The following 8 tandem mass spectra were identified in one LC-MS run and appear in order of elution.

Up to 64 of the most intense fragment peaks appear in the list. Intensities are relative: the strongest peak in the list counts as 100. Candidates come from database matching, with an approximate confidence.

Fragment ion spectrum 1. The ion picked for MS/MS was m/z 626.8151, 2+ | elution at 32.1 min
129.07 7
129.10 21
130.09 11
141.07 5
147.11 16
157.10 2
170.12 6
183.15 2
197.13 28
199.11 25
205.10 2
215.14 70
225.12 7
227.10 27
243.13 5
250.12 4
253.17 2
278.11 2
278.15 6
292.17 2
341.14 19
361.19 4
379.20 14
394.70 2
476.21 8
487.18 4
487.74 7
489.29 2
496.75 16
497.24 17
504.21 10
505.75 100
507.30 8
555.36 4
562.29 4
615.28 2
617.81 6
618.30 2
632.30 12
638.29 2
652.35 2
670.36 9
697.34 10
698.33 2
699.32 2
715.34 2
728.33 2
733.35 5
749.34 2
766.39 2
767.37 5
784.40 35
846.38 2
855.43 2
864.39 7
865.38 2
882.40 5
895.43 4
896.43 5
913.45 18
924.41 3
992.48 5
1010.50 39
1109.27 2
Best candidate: ELPENYKTMK (confidence 0.99)
Modified residues: none
Fragment assignments: y1 at 147.11 | y2 at 278.15 | y3 at 379.20 | y5 at 670.36 | y6 at 784.40 | y7 at 913.45 | y8 at 1010.50 | y8++ at 505.75 | y9++ at 562.29 | b2 at 243.13 | y1-H2O at 129.10 | y1-NH3 at 130.09 | y3-H2O at 361.19 | y4-H2O at 489.29 | y5-H2O at 652.35 | y6-H2O at 766.39 | y6-NH3 at 767.37 | y7-H2O at 895.43 | y7-NH3 at 896.43 | y8-H2O at 992.48 | y8-H2O++ at 496.75 | y8-NH3++ at 497.24 | b2-H2O at 225.12 | b6-H2O at 728.33 | a2 at 215.14 | p-H2O++ at 617.81 | p-NH3++ at 618.30 | internal-PE-CO at 199.11 | internal-PE at 227.10 | internal-NY-CO at 250.12 | internal-NY at 278.11 | internal-YK at 292.17 | internal-PEN at 341.14 | internal-PENY at 504.21 | internal-PENYK at 632.30 | internal-PENYKT at 733.35

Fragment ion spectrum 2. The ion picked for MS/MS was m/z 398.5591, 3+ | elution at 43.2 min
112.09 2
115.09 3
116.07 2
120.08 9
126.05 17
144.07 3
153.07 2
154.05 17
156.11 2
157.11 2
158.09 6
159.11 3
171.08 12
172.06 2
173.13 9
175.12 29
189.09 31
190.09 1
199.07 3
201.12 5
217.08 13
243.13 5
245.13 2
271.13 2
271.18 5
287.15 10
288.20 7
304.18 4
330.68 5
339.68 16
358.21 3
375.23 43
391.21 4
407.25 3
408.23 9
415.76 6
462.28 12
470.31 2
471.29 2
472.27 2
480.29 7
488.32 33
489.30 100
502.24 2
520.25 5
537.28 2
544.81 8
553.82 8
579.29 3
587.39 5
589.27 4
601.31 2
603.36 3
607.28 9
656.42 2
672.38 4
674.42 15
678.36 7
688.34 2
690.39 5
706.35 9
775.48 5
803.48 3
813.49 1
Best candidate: SEFRSVLSIR (confidence 0.99)
Modified residues: none
Fragment assignments: y1 at 175.12 | y2 at 288.20 | y3 at 375.23 | y4 at 488.32 | y5 at 587.39 | y6 at 674.42 | y7++ at 415.76 | y8++ at 489.30 | y9++ at 553.82 | b2 at 217.08 | b4 at 520.25 | b5 at 607.28 | b6 at 706.35 | y1-H2O at 157.11 | y1-NH3 at 158.09 | y2-NH3 at 271.18 | y3-NH3 at 358.21 | y4-H2O at 470.31 | y4-NH3 at 471.29 | y7-NH3 at 813.49 | y7-NH3++ at 407.25 | y8-H2O++ at 480.29 | y9-H2O++ at 544.81 | b2-H2O at 199.07 | b4-H2O at 502.24 | b5-H2O at 589.27 | b6-H2O at 688.34 | a2 at 189.09 | a5 at 579.29 | a6 at 678.36 | internal-LS-CO at 173.13 | internal-LS at 201.12 | internal-FR at 304.18 | internal-FRS at 391.21 | immonium R-NH3 at 112.09 | immonium F at 120.08

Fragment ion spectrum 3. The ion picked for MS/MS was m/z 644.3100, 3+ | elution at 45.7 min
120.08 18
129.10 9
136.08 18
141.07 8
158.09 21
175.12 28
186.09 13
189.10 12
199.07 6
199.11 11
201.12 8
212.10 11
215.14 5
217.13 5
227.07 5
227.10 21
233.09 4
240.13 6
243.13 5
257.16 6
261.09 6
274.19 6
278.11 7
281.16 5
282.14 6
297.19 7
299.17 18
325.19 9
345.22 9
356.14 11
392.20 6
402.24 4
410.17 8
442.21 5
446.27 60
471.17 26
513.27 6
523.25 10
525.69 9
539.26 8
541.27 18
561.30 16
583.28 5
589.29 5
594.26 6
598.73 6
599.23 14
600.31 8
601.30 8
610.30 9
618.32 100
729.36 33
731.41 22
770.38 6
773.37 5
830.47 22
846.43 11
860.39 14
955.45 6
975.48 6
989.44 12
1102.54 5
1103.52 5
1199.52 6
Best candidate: (ac)-FPGGLSEPEEDIGDTAVR (confidence 0.90)
Modified residues: acetylation on the N-terminus
Fragment assignments: y1 at 175.12 | y2 at 274.19 | y3 at 345.22 | y4 at 446.27 | y5 at 561.30 | y6 at 618.32 | y7 at 731.41 | y8 at 846.43 | y9 at 975.48 | b6 at 601.30 | y1-NH3 at 158.09 | y2-NH3 at 257.16 | y6-H2O at 600.31 | b6-H2O at 583.28 | internal-EP-CO at 199.11 | internal-LS at 201.12 | internal-PGG at 212.10 | internal-EP at 227.10 | internal-PGGL at 325.19 | internal-EPE at 356.14 | internal-PEED at 471.17 | internal-PGGLSE at 541.27 | immonium F at 120.08

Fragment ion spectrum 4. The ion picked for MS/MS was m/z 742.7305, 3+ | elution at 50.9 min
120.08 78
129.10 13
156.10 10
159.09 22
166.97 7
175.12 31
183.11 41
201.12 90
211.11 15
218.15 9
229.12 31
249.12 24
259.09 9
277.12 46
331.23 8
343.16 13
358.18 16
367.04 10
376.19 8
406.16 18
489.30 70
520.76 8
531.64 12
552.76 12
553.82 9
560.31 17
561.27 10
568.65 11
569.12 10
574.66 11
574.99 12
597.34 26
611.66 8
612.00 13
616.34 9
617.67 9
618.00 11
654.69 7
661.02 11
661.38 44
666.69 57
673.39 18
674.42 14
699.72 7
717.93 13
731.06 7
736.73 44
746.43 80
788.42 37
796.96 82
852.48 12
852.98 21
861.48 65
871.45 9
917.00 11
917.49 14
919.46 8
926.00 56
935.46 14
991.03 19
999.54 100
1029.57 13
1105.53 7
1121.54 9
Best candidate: EVFEETGIKSEFRSVLSIR (confidence 0.99)
Modified residues: none
Fragment assignments: y1 at 175.12 | y6 at 674.42 | y8++ at 489.30 | y9++ at 553.82 | y10++ at 597.34 | y11++ at 661.38 | y12++ at 717.93 | y13++ at 746.43 | y14++ at 796.96 | y15++ at 861.48 | y16++ at 926.00 | y16+++ at 617.67 | y17++ at 999.54 | y17+++ at 666.69 | y18+++ at 699.72 | b2 at 229.12 | b3 at 376.19 | y15-H2O++ at 852.48 | y16-H2O++ at 917.00 | y16-NH3++ at 917.49 | y17-NH3++ at 991.03 | b2-H2O at 211.11 | b3-H2O at 358.18 | a2 at 201.12 | p-H2O+++ at 736.73 | internal-FE-CO at 249.12 | internal-EE at 259.09 | internal-FE at 277.12 | internal-FEE at 406.16 | immonium F at 120.08 | y16+++ isotope at 618.00 | y15-H2O++ isotope at 852.98

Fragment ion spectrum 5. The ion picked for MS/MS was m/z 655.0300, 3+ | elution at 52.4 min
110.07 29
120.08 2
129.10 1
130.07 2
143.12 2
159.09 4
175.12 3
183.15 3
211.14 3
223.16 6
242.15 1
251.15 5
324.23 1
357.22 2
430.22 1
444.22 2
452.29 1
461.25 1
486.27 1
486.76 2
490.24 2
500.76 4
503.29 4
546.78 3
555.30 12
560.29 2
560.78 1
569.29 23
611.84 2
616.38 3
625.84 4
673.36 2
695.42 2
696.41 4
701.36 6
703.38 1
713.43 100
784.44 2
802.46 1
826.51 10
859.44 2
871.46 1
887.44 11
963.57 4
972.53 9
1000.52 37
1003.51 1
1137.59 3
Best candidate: SEGRTAVWLHIPILQSR (confidence 0.90)
Modified residues: none
Fragment assignments: y1 at 175.12 | y4 at 503.29 | y5 at 616.38 | y6 at 713.43 | y6++ at 357.22 | y7 at 826.51 | y8 at 963.57 | b7 at 701.36 | b8 at 887.44 | b8++ at 444.22 | b9 at 1000.52 | b9++ at 500.76 | b10 at 1137.59 | b10++ at 569.29 | b11++ at 625.84 | y4-NH3 at 486.27 | y6-H2O at 695.42 | y6-NH3 at 696.41 | b10-H2O++ at 560.29 | b10-NH3++ at 560.78 | a7 at 673.36 | a8 at 859.44 | a9 at 972.53 | internal-IP-CO at 183.15 | internal-IP at 211.14 | internal-LH-CO at 223.16 | internal-LQ at 242.15 | internal-LH at 251.15 | internal-IPI at 324.23 | internal-PILQ at 452.29 | immonium H at 110.07 | immonium W at 159.09

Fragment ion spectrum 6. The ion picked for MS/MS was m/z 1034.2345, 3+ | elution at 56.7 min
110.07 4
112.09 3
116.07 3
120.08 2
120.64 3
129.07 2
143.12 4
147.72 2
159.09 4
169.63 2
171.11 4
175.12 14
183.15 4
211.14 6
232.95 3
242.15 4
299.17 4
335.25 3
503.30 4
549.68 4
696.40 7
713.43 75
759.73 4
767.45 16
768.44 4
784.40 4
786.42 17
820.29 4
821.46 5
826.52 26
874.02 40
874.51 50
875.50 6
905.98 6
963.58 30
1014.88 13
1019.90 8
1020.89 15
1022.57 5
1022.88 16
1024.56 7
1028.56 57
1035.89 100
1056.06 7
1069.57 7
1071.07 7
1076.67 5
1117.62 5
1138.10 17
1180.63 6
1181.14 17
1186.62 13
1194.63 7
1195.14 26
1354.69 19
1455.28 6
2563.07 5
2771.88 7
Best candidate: GLQAAVQQWRSEGRTAVWLHIPILQSR (confidence 0.90)
Modified residues: none
Fragment assignments: y1 at 175.12 | y4 at 503.30 | y6 at 713.43 | y7 at 826.52 | y8 at 963.58 | y9 at 1076.67 | y13++ at 767.45 | y15++ at 874.02 | b2 at 171.11 | b3 at 299.17 | b12 at 1354.69 | b14++ at 784.40 | b19++ at 1069.57 | b20++ at 1138.10 | b21++ at 1194.63 | y6-NH3 at 696.40 | b26-NH3++ at 1455.28 | a2 at 143.12 | p-NH3+++ at 1028.56 | internal-IP-CO at 183.15 | internal-IP at 211.14 | immonium H at 110.07 | immonium R-NH3 at 112.09 | immonium W at 159.09 | y15++ isotope at 874.51

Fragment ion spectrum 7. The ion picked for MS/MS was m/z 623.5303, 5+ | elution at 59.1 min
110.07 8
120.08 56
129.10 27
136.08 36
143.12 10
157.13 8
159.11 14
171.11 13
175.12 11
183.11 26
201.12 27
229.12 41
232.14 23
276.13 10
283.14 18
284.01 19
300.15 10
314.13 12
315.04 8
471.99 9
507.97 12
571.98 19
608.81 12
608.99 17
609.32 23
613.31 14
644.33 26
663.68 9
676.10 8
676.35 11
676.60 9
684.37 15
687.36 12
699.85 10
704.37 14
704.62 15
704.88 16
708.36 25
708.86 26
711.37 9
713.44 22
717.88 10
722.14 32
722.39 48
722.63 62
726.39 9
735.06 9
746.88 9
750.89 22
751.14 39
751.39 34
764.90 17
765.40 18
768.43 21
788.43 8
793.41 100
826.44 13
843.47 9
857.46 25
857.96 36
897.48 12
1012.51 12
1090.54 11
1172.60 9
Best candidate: LDALDRLDAAAFQKGLQAAVQQWRSEGR (confidence 0.90)
Modified residues: none
Fragment assignments: y1 at 175.12 | y2 at 232.14 | y10++ at 608.81 | y11++ at 644.33 | y12++ at 708.36 | y15++ at 857.46 | y15+++ at 571.98 | y17+++ at 663.68 | y18+++ at 687.36 | b2 at 229.12 | b3 at 300.15 | b6 at 684.37 | b14++ at 764.90 | b15++ at 793.41 | y12-NH3++ at 699.85 | a2 at 201.12 | immonium F at 120.08 | y12++ isotope at 708.86 | b14++ isotope at 765.40 | y15++ isotope at 857.96

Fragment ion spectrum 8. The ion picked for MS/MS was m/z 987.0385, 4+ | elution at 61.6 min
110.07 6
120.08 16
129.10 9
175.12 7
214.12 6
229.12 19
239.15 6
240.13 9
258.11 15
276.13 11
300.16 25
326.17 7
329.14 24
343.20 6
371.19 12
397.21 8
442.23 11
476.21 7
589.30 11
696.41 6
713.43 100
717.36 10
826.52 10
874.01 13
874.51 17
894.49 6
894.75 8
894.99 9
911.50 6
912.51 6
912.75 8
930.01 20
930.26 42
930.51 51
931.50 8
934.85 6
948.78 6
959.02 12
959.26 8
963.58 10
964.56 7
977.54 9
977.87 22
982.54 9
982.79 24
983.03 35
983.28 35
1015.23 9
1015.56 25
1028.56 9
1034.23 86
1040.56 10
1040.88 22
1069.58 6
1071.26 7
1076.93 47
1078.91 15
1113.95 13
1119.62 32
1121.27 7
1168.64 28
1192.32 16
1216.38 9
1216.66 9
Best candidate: LDAAAFQKGLQAAVQQWRSEGRTAVWLHIPILQSR (confidence 0.90)
Modified residues: none
Fragment assignments: y1 at 175.12 | y6 at 713.43 | y7 at 826.52 | y8 at 963.58 | y15++ at 874.01 | y24+++ at 934.85 | y25+++ at 977.54 | y26+++ at 1015.23 | y27+++ at 1034.23 | y28+++ at 1076.93 | y29+++ at 1119.62 | y30+++ at 1168.64 | y31+++ at 1192.32 | b2 at 229.12 | b3 at 300.16 | b4 at 371.19 | b5 at 442.23 | b6 at 589.30 | b7 at 717.36 | b10 at 1015.56 | b28+++ at 1040.56 | y6-NH3 at 696.41 | y16-NH3++ at 930.01 | b18-H2O++ at 983.03 | a4 at 343.20 | p-H2O++++ at 982.54 | p-NH3++++ at 982.79 | internal-AAA at 214.12 | internal-DAA at 258.11 | internal-FQ at 276.13 | internal-DAAA at 329.14 | immonium H at 110.07 | immonium F at 120.08 | y15++ isotope at 874.51 | y25+++ isotope at 977.87

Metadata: Derived from Homo sapiens. Digested with trypsin. Fragmented by HCD.